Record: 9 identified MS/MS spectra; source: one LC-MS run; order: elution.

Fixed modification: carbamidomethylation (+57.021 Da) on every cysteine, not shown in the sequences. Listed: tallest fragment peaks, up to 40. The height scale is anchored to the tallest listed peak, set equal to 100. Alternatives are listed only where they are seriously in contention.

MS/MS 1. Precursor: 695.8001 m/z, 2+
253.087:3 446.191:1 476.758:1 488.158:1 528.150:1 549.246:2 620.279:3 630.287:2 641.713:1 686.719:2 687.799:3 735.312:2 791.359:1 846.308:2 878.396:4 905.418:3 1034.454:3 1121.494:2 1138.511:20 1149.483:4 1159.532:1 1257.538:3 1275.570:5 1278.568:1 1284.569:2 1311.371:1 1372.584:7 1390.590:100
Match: DHPYSMDVNGQK (90%)
Chemical formula: C58H87N17O21S
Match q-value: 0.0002
Precursor neutral mass: 1389.586 Da
Peaks accounted for:
m/z 791.36: y7
m/z 846.31: b7
m/z 878.40: y8
m/z 1121.49: y10-NH3
m/z 1138.51: y10
m/z 1275.57: y11
m/z 1390.59: parent

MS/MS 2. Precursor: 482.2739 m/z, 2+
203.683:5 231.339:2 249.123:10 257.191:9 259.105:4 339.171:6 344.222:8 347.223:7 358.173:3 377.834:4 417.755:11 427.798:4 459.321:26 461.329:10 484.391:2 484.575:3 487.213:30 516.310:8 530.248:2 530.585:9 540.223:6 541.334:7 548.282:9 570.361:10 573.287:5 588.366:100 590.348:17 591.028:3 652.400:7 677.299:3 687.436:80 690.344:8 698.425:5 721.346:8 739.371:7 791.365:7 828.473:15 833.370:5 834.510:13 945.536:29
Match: EFVEAIKK (98%)
Chemical formula: C45H74N10O13
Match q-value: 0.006
Precursor neutral mass: 962.533 Da
Peaks accounted for:
m/z 249.12: a2
m/z 259.11: b2-H2O
m/z 344.22: y6 2+
m/z 358.17: b3-H2O
m/z 417.76: y7 2+
m/z 459.32: y4
m/z 487.21: b4-H2O
m/z 570.36: y5-H2O
m/z 588.37: y5
m/z 687.44: y6
m/z 834.51: y7

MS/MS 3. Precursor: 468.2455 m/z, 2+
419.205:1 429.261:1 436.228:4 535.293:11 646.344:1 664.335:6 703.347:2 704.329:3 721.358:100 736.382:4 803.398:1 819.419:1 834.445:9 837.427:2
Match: TLGEVFNR (99%)
Chemical formula: C41H66N12O13
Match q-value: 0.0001
Precursor neutral mass: 934.476 Da
Peaks accounted for:
m/z 419.21: y3-NH3
m/z 436.23: y3
m/z 535.29: y4
m/z 664.34: y5
m/z 703.35: y6-H2O
m/z 704.33: y6-NH3
m/z 721.36: y6
m/z 834.45: y7

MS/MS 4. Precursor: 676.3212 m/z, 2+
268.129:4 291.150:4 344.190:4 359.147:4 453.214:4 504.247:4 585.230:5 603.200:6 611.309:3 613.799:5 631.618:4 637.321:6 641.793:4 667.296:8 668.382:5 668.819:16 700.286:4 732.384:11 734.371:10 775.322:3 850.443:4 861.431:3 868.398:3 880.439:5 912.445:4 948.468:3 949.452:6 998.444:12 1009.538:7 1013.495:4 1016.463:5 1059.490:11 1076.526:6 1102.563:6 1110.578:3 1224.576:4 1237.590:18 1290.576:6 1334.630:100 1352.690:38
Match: QFQSEIDTLDR (90%)
Chemical formula: C57H90N16O22
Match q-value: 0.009
Precursor neutral mass: 1350.628 Da
Peaks accounted for:
m/z 732.38: y6
m/z 861.43: y7
m/z 948.47: y8
m/z 1059.49: y9-NH3
m/z 1076.53: y9

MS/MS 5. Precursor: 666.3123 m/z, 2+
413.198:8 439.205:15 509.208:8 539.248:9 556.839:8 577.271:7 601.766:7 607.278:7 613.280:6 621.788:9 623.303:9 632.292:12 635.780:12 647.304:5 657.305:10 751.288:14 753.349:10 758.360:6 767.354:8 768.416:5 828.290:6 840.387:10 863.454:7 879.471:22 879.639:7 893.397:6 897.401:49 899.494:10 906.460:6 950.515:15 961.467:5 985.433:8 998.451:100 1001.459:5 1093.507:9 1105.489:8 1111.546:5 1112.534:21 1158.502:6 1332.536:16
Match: GYITGSGWAEYK (90%)
Chemical formula: C62H86N14O19
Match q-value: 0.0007
Precursor neutral mass: 1330.610 Da
Peaks accounted for:
m/z 657.31: parent-H2O 2+
m/z 753.35: y6
m/z 840.39: y7
m/z 893.40: b9
m/z 897.40: y8
m/z 998.45: y9
m/z 1093.51: y10-H2O
m/z 1111.55: y10

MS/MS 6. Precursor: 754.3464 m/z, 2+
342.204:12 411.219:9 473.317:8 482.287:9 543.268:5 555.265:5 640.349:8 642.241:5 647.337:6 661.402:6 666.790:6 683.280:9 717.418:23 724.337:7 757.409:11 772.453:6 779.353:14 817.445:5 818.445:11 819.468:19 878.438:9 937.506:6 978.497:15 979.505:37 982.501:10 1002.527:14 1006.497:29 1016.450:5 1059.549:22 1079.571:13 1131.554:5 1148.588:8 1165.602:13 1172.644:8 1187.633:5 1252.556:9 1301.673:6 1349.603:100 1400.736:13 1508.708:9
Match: SAPDMGAVFDDLNR (90%)
Chemical formula: C63H98N18O23S
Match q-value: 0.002
Precursor neutral mass: 1506.678 Da
Peaks accounted for:
m/z 666.79: y12-NH3 2+
m/z 779.35: y6
m/z 878.44: y7
m/z 1006.50: y9
m/z 1252.56: y11
m/z 1349.60: y12

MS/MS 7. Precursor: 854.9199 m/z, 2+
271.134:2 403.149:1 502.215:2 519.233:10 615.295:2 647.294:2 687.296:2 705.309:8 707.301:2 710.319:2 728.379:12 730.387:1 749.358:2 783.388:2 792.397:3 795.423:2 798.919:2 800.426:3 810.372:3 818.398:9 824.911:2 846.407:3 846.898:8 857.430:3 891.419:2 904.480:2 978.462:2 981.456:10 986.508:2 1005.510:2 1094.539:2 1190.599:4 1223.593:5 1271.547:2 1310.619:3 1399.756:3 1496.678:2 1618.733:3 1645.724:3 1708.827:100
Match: LVGESEIYLWGGEEK (99%)
Chemical formula: C78H117N17O26
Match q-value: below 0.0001
Precursor neutral mass: 1707.825 Da
Peaks accounted for:
m/z 502.22: y5-NH3
m/z 519.23: y5
m/z 615.30: b6
m/z 647.29: y11-NH3 2+
m/z 687.30: y6-H2O
m/z 705.31: y6
m/z 728.38: b7
m/z 818.40: y7
m/z 846.41: parent-NH3 2+
m/z 981.46: y8
m/z 986.51: b9-H2O
m/z 1094.54: y9
m/z 1190.60: b10
m/z 1223.59: y10
m/z 1310.62: y11
m/z 1496.68: y13
m/z 1708.83: parent

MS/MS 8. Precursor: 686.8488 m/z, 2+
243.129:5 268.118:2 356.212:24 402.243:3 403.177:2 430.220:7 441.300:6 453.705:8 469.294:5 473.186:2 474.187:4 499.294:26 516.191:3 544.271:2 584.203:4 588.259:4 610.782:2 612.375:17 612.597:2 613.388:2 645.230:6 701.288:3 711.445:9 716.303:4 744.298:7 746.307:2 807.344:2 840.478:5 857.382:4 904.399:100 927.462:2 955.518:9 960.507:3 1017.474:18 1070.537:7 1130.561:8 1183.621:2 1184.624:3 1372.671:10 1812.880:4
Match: LELLPFDDPEGK (90%)
Chemical formula: C63H97N13O21
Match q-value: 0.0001
Precursor neutral mass: 1371.683 Da
Peaks accounted for:
m/z 243.13: b2
m/z 356.21: b3
m/z 430.22: y4
m/z 441.30: a4
m/z 469.29: b4
m/z 807.34: y7
m/z 904.40: y8
m/z 1017.47: y9
m/z 1130.56: y10

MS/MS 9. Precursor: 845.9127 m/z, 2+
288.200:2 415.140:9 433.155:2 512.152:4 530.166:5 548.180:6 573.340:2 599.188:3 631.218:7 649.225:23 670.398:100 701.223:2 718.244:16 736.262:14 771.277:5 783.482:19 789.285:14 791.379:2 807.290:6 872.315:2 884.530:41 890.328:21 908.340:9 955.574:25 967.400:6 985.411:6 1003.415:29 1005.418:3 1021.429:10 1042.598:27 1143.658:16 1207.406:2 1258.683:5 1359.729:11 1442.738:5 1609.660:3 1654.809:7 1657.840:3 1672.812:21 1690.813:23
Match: DDTTDTSATIPWVLR (99%)
Chemical formula: C73H115N19O27
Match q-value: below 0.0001
Precursor neutral mass: 1689.811 Da
Peaks accounted for:
m/z 288.20: y2
m/z 415.14: b4-H2O
m/z 433.16: b4
m/z 530.17: b5-H2O
m/z 548.18: b5
m/z 573.34: y4
m/z 631.22: b6-H2O
m/z 649.23: b6
m/z 670.40: y5
m/z 718.24: b7-H2O
m/z 736.26: b7
m/z 783.48: y6
m/z 789.29: b8-H2O
m/z 807.29: b8
m/z 884.53: y7
m/z 890.33: b9-H2O
m/z 908.34: b9
m/z 955.57: y8
m/z 1003.42: b10-H2O
m/z 1021.43: b10
m/z 1042.60: y9
m/z 1143.66: y10
m/z 1258.68: y11
m/z 1359.73: y12
m/z 1442.74: y13-H2O
m/z 1690.81: parent

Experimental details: Sample from Periconia digitata. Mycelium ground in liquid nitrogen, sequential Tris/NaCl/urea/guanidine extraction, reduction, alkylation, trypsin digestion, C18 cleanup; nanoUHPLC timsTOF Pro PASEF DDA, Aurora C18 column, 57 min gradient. The sample: strain: Y3 (CNCM I-4278); material: mycelium. The proteins underwent trypsin digestion. What were the spectra measured on? timsTOF Pro.